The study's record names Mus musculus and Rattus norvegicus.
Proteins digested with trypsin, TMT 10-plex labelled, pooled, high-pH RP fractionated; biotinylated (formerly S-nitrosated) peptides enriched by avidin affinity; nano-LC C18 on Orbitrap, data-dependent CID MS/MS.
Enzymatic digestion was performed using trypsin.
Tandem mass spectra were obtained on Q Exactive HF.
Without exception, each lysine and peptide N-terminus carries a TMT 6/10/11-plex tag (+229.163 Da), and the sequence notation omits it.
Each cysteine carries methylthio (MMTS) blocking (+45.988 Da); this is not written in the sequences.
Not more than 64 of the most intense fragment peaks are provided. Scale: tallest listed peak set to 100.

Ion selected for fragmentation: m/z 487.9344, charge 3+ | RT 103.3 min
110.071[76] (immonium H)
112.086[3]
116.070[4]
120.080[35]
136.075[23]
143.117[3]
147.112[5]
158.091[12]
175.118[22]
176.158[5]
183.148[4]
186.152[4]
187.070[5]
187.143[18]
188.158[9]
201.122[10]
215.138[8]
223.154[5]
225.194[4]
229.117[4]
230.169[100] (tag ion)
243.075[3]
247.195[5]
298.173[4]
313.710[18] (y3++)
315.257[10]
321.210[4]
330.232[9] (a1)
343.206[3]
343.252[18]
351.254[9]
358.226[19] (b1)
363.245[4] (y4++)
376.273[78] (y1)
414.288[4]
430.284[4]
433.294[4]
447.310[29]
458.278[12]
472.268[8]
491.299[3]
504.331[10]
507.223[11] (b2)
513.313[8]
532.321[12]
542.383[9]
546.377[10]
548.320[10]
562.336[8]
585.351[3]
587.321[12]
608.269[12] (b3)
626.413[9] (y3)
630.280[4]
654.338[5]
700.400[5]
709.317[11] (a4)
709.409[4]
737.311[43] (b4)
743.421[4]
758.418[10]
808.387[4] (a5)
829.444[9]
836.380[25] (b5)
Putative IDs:
* QCTEVHLK: 99%
Modifications: only the fixed ones | Molecular formula: C57[13C]8H110N14[15N]2O17S2 | Precursor mass error: -4.9 ppm | Intensity explained: 50% | Cleavages seen: 6 of 7 | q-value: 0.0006